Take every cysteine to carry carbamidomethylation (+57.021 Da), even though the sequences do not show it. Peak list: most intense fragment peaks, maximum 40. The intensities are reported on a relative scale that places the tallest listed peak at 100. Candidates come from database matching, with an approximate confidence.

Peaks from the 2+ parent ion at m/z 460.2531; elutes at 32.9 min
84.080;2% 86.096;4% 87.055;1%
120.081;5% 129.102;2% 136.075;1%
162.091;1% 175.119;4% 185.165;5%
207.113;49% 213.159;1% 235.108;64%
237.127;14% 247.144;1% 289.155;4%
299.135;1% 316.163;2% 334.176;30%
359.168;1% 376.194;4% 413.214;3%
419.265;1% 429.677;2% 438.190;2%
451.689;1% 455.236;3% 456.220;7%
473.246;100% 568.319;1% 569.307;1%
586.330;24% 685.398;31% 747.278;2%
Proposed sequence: SFVIPGGSR
Estimated probability: 0.99
Alternative assignments: none
Mods: none; Chemical formula: C41H66N12O12; Theoretical neutral mass: 918.4923 Da; Mass error: -0.7 ppm; Matched intensity: 94%; Measured neutral mass: 918.492 Da; Residues the ladder does not order: S1-F2, G6-S8
Peaks accounted for: y1 = 175.119, y4 = 376.194, y5 = 473.246, y5++ = 237.127, y6 = 586.330, y7 = 685.398, b2 = 235.108, b3 = 334.176, y4-NH3 = 359.168, y5-H2O = 455.236, y5-NH3 = 456.220, y6-H2O = 568.319, y6-NH3 = 569.307, b3-H2O = 316.163, a2 = 207.113, int VI-CO = 185.165, int VI = 213.159, int FV = 247.144, int PGGS = 299.135, L/I immonium = 86.096, F immonium = 120.081

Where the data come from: The biological material was derived from Prevotella intermedia ATCC 25611 = DSM 20706. Proteins were digested with trypsin. Instrument for these spectra: Orbitrap Fusion Lumos.